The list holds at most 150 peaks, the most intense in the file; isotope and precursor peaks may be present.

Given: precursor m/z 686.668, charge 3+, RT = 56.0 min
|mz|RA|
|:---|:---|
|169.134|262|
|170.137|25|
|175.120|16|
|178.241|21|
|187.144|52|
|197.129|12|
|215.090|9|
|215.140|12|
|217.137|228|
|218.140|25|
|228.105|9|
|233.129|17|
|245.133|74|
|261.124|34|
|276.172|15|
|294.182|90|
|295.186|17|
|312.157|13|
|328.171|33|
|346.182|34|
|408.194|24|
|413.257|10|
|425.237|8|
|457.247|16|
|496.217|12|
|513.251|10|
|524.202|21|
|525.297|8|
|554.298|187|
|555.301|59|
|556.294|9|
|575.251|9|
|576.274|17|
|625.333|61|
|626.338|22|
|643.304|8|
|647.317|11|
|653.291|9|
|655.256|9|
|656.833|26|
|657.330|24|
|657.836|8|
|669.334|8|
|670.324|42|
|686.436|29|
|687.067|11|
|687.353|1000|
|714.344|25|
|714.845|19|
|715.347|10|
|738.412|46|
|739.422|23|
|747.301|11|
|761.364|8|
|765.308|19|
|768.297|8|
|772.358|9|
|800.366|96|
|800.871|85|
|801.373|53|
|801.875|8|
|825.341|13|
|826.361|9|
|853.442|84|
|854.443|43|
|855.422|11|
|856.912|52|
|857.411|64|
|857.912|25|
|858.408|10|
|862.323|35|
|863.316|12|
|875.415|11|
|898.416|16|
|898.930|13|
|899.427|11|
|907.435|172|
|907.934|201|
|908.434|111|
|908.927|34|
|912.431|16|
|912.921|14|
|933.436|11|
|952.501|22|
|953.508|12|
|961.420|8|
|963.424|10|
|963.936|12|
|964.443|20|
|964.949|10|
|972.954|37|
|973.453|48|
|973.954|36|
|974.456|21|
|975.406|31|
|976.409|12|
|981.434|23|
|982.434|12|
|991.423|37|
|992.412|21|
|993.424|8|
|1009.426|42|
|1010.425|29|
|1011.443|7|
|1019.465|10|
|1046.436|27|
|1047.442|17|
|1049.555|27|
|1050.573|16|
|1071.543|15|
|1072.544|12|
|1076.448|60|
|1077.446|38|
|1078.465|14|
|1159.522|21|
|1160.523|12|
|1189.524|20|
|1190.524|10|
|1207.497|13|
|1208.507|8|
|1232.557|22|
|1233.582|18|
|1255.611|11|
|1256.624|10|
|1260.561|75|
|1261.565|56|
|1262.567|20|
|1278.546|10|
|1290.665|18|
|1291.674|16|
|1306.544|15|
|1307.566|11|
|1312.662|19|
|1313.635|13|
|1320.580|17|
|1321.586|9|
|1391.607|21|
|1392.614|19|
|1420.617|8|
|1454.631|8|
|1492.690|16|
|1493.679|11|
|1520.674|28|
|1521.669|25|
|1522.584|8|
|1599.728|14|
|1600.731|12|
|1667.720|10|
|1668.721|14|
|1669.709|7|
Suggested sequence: LMTLGDDGPSPVDIAPYFK, carrying a sodium ion in place of a proton (+21.982 Da) at an undetermined site, probability 90%
Interpreted peaks:
169.134 → internal PV-CO
170.137 → internal PV-CO isotope
187.144 → internal TL-CO
197.129 → internal PV
215.140 → internal TL
217.137 → a2
218.140 → a2 isotope
233.129 → internal PY-CO
245.133 → b2
261.124 → internal PY
276.172 → y2-H2O
294.182 → y2
295.186 → y2 isotope
312.157 → internal PVD
328.171 → b3-H2O
346.182 → b3
408.194 → internal PYF
425.237 → internal PVDI
457.247 → y3
525.297 → y9 2+
554.298 → y4
555.301 → y4 isotope
625.333 → y5
626.338 → y5 isotope
714.344 → y13 2+
714.845 → y13 2+ isotope
715.347 → y13 2+ 2nd isotope
738.412 → y6
739.422 → y6 isotope
800.366 → y15 2+
800.871 → y15 2+ isotope
801.373 → y15 2+ 2nd isotope
801.875 → y15 2+ 3rd isotope
825.341 → b8
853.442 → y7
854.443 → y7 isotope
856.912 → y16 2+
857.411 → y16 2+ isotope
857.912 → y16 2+ 2nd isotope
858.408 → y16 2+ 3rd isotope
898.416 → y17-H2O 2+
898.930 → y17-NH3 2+
899.427 → y17-NH3 2+ isotope
907.435 → y17 2+
907.934 → y17 2+ isotope
908.434 → y17 2+ 2nd isotope
952.501 → y8
953.508 → y8 isotope
964.443 → y18-NH3 2+
964.949 → y18-NH3 2+ isotope
972.954 → y18 2+
973.453 → y18 2+ isotope
973.954 → y18 2+ 2nd isotope
974.456 → y18 2+ 3rd isotope
981.434 → a10
982.434 → a10 isotope
991.423 → b10-H2O
1009.426 → b10
1010.425 → b10 isotope
1049.555 → y9
1290.665 → y12
1291.674 → y12 isotope
1320.580 → b13
1321.586 → b13 isotope
1599.728 → y15
1600.731 → y15 isotope

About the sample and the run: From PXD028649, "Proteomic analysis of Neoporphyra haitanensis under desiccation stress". Taxonomy: Pyropia haitanensis. Recorded for this sample: material: thalli; treatment: desiccation to 5% relative water content. Enzyme: trypsin. Fragmentation: HCD; instrument: Orbitrap Fusion Lumos.